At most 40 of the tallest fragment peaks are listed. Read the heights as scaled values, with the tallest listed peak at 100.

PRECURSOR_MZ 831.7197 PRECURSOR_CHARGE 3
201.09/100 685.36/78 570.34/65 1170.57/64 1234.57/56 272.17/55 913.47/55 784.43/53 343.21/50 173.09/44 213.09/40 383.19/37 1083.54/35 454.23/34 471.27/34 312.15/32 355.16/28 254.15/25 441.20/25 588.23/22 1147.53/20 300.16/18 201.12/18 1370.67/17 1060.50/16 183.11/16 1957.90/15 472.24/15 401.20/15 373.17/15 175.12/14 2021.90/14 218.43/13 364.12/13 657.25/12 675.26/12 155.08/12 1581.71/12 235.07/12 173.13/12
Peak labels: 175.12 is y1, 272.17 is y2, 343.21 is y3, 471.27 is y4, 570.34 is y5, 685.36 is y6, 784.43 is y7, 913.47 is y8, 1060.50 is y9, 1147.53 is y10, 1234.57 is y11, 1581.71 is y14, 2021.90 is y18, 201.09 is b2, 300.16 is b3, 401.20 is b4, 472.24 is b5, 1083.54 is y10-64, 1170.57 is y11-64, 383.19 is b4-18, 454.23 is b5-18, 173.09 is a2, 213.09 is PD internal, 235.07 is M[+15.9949]S internal, 312.15 is PDV internal, 364.12 is EM[+15.9949]S internal, 441.20 is PDVE internal, 588.23 is PDVEM[+15.9949] internal, 675.26 is PDVEM[+15.9949]S internal
Best match: AEVTAPDVEM[+15.9949]SLSSM[+15.9949]EVDVQAPR
Match probability: 99%
PTMs: oxidation on M10 and oxidation on M15
Elemental formula: C102H169N27O41S2
Theoretical neutral mass: 2492.1411 Da
Mass error: -1.5 ppm
Share of listed intensity explained: 85%
Protein: Protein AHNAK2 (AHNAK2, Q8IVF2)
Position in protein: 2600-2622
Precursor neutral mass: 2492.137 Da
Order not fixed by the main ion series: A1-E2, P6-E9, M10-L12

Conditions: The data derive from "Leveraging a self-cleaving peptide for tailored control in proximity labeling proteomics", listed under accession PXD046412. Sample origin: Homo sapiens. The study tests a T2A self-cleaving peptide and a non-cleavable mutant as matched controls for TurboID proximity labeling, so that the protein of interest is present in both experimental and control setups. It is applied to find interactors of the glucocorticoid receptor and the SARS-CoV-2 nucleocapsid and NSP7 proteins in doxycycline-inducible human cells. The sample: material: cells; extract: streptavidin pull-down of biotinylated proteins. Proteins were cut into peptides with trypsin. MS used: Q Exactive HF. Where isotope peaks gave a fragment's charge, it was converted to its singly charged m/z.